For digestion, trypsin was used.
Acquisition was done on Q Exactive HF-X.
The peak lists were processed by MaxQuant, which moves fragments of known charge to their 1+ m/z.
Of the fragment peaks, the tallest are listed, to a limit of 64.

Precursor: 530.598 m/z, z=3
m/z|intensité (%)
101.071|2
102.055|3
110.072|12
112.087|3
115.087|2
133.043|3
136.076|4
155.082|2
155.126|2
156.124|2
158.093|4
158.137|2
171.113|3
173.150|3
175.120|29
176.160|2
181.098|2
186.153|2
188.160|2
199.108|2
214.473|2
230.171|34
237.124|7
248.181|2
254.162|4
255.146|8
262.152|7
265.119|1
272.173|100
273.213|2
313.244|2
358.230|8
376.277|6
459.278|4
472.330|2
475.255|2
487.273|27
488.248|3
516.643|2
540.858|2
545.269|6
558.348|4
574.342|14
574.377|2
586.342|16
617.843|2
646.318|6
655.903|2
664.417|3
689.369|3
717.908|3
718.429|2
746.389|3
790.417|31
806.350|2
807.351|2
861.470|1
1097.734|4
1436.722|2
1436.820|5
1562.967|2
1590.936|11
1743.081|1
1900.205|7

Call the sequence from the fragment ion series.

The precursor sits at m/z 530.598 with charge 3+, so the neutral mass is 1588.772 Da.

The y series goes from the C-terminus, and its starting value is water plus a proton (19.018):
y1 175.120: +156.102 = R
y2 262.152: +87.032 = S
y4 488.248: +226.096 = a gap, perhaps E + P
y5 545.269: +57.021 = G
y6 646.318: +101.049 = T
y7 806.350: +160.032 = C(+57.02)
Beyond the last y ion, up to the whole peptide (MH+): 783.43 = residues not identified by this step

b series from the N-terminal end, starting value H+ (1.007):
b1 358.230: +357.223 = Q with the terminal +229.16
b2 487.273: +129.043 = E
b3 586.342: +99.069 = V

b 586.342 plus y 806.350 differs from the neutral mass plus two protons by 198.09 = a gap, perhaps P + T

From these steps alone: (+229.16)-QEV[198.09 Da]C(+57.02)TG[226.096 Da]SR.

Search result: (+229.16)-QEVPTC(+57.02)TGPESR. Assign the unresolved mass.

The gap of 198.09 is PT, calculated 198.100.
The gap of 226.096 is PE, calculated 226.095.
Calculated mass 1588.772 Da; observed 1588.772 Da.

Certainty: very strong
Peak identities:
mz,ion
101.071,imm. Q
102.055,imm. E
112.087,imm. R-NH3
133.043,imm. C(cam)
158.093,y1-NH3
175.120,y1
230.171,intact tag
262.152,y2
358.230,b1
459.278,a2
487.273,b2
488.248,y4
545.269,y5
558.348,a3
586.342,b3
646.318,y6
806.350,y7